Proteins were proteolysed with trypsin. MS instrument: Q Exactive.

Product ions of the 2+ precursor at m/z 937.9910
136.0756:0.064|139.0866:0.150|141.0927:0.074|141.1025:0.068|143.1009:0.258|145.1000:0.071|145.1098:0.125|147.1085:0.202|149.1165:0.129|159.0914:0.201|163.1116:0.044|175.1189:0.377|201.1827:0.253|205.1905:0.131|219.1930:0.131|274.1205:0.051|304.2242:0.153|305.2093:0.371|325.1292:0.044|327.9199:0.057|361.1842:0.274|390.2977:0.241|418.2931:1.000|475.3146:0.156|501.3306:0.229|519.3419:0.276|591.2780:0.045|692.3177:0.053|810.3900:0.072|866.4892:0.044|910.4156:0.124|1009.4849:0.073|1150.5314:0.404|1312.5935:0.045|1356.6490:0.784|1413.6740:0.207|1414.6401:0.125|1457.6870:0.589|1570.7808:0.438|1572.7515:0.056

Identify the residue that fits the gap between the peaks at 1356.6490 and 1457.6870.
The residue mass of threonine (T) is 101.0477, which matches the gap of 101.0380.

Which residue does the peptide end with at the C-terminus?
Arginine, i.e. R.

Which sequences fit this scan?
[iTRAQ8plex]-ITPSYVAFTTEGER [near certain]

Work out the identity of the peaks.
y1 175.1189
y3 361.1842
y5 591.2780
y6 692.3177
y8 910.4156
y9 1009.4849
y12 1356.6490
y13 1457.6870
b1 418.2931
b2 519.3419
b5 866.4892
b2-H2O 501.3306
a1 390.2977
immonium Y 136.0756
tag ion 305.2093

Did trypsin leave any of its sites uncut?
None were missed.